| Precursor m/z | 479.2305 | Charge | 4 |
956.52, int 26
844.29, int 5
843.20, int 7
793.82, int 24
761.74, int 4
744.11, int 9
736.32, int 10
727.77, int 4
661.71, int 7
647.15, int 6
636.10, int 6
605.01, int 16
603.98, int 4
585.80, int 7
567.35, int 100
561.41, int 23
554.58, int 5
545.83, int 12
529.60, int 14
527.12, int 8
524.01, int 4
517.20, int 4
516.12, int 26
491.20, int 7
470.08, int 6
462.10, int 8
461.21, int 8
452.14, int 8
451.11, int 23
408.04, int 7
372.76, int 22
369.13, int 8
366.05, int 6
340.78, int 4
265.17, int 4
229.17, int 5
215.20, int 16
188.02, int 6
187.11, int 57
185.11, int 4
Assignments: y(3)^2 = 185.11, a(2) = 187.11, b(2) = 215.20, y(3) = 369.13, y(6)^2 = 372.76, y(4) = 516.12, y(4) isotope = 517.20, y(13)^3 = 529.60, y(14)-18^3 = 561.41, y(14)^3 = 567.35, b(10)^2 = 585.80, y(15)^3 = 605.01, y(10)^2 = 636.10, y(5) = 647.15, y(12)^2 = 736.32, y(6) = 744.11, y(13)^2 = 793.82
Plausible peptides:
* TIIDSLHEFNPMM(ox)GHR, probability 80%
* TIIDSLHEFNPM(ox)MGHR, probability 15%
These differ only in where the modification sits.

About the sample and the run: Peptides were produced with trypsin as the protease. Spectra from Orbitrap Fusion Lumos, fragmentation method HCD. Low-resolution MS/MS; allow 0.5 m/z on fragment masses.